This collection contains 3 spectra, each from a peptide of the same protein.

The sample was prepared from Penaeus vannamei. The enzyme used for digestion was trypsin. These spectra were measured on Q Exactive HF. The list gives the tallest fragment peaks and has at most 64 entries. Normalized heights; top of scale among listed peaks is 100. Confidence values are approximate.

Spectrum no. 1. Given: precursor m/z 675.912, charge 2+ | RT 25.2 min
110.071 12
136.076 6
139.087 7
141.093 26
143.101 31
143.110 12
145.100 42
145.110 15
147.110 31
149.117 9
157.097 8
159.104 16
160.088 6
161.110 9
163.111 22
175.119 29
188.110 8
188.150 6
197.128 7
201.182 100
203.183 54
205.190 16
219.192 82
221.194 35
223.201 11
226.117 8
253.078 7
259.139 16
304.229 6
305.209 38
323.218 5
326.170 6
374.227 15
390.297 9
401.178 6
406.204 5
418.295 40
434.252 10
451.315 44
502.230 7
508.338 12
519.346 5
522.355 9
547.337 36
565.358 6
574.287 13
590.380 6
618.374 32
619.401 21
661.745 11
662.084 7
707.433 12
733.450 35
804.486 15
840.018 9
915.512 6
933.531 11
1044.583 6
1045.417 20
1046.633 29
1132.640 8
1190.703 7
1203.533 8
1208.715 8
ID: (+304.21)-LEAPQGK(+304.21)
Reliability: fairly confident, 95%
What each peak is: {"whole tag": 305.21, "a1": 390.30, "b1": 418.30, "y1": 451.32, "y2": 508.34, "a2": 519.35, "b2": 547.34, "a3": 590.38, "b3": 618.37, "y4": 733.45, "y5": 804.49, "y6-H2O": 915.51, "y6": 933.53}

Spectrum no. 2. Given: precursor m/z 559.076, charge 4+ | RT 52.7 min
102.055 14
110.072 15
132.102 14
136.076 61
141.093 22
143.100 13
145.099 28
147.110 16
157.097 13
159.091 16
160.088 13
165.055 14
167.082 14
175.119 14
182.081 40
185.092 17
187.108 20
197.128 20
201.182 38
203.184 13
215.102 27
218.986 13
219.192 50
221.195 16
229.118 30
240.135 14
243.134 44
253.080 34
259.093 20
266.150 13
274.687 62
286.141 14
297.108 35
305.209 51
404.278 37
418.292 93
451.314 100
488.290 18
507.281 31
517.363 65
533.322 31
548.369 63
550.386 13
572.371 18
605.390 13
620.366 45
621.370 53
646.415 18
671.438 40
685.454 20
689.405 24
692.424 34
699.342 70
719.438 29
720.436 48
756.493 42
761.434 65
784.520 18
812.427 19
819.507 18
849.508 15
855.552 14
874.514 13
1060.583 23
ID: (+304.21)-VELDLADVVPSVSGPK(+304.21)
Reliability: confident, 99%
What each peak is: {"imm E": 102.06, "y2^2": 274.69, "internal-ADV": 286.14, "b1": 404.28, "y1": 451.31, "y7^2": 488.29, "b2": 533.32, "y2": 548.37, "y3": 605.39, "b3": 646.42, "y4": 692.42, "b4": 761.43, "b5": 874.51, "b7": 1060.58}

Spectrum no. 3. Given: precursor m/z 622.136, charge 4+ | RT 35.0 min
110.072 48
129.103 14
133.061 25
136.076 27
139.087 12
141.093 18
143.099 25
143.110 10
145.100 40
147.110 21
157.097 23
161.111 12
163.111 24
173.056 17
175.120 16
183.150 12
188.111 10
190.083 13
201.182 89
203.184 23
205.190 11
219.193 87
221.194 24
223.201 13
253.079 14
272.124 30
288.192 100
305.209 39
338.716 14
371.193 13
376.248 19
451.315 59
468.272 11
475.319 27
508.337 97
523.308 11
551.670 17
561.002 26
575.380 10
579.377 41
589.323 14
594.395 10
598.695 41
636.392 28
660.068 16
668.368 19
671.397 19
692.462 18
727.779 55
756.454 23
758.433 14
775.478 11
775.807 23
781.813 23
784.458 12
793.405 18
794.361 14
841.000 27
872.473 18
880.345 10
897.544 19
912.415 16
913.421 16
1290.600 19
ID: (+304.21)-YK(+304.21)EEGRPVIILAGK(+304.21)
Reliability: confident, 99%
What each peak is: {"imm Y": 136.08, "y1": 451.32, "b1": 468.27, "y2": 508.34, "b8^3": 523.31, "b9^3": 561.00, "y3": 579.38, "b10^3": 598.70, "b11^3": 636.39, "b12^3": 660.07, "y4": 692.46, "b8^2": 784.46, "b9^2": 841.00, "b10^2": 897.54}

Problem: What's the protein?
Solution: aconitate hydratase (C7M84_008643, A0A3R7P1M2).

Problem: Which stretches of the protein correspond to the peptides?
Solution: VELDLADVVPSVSGPK (521-536), LEAPQGK (788-794), YKEEGRPVIILAGK (921-934).

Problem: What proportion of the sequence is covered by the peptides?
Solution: Coverage = 37/1051 residues = 4%.